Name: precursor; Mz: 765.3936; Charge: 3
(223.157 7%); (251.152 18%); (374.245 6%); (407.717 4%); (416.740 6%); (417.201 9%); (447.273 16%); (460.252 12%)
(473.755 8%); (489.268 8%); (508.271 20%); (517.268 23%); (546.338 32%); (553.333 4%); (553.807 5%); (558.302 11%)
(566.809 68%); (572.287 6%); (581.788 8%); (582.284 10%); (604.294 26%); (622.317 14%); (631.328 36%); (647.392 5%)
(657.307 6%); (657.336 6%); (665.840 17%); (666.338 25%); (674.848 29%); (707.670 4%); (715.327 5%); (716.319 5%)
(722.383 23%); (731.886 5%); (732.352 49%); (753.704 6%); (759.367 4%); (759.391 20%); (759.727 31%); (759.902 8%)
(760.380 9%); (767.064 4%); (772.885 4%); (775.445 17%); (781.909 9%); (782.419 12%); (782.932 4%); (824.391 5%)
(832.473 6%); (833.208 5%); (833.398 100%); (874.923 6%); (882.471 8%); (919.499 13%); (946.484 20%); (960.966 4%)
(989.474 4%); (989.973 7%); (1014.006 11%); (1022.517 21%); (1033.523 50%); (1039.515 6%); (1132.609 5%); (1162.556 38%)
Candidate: HIPVVTQGSNVQ[+0.9840]SLTQDDGVAK, probability 99%
Formula: C97H160N28O36 | Precursor mass error: +1.7 ppm | Cleavages seen: 17 of 21 | Species: Bos taurus | Observed mass: 2293.159 Da
Peak identities: 374.245 [y4], 489.268 [y5], 604.294 [y6], 732.352 [y7], 833.398 [y8], 417.201 [y8++], 946.484 [y9], 1162.556 [y11], 581.788 [y11++], 760.380 [y15++], 824.391 [y16++], 874.923 [y17++], 1022.517 [y20++], 251.152 [b2], 447.273 [b4], 546.338 [b5], 647.392 [b6], 775.445 [b7], 832.473 [b8], 416.740 [b8++], 919.499 [b9], 460.252 [b9++], 1033.523 [b10], 517.268 [b10++], 1132.609 [b11], 566.809 [b11++], 631.328 [b12++], 674.848 [b13++], 781.909 [b15++], 960.966 [b18++], 989.474 [b19++], 715.327 [y7-NH3], 1014.006 [y20-NH3++], 508.271 [b10-H2O++], 558.302 [b11-NH3++], 622.317 [b12-H2O++], 665.840 [b13-H2O++], 666.338 [b13-NH3++], 722.383 [b14-H2O++], 223.157 [a2], 759.391 [precursor-H2O+++], 759.727 [precursor-NH3+++], 582.284 [y11++ M+1], 989.973 [b19++ M+1]

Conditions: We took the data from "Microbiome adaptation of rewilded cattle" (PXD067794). Biological source: Bos taurus. Recorded for this sample: material: feces; setting: rewilded free-ranging herd, forest and coastal foraging; extract: microbial cell protein, in-gel tryptic digest. Cleavage enzyme: trypsin. Instrument of acquisition: timsTOF Pro.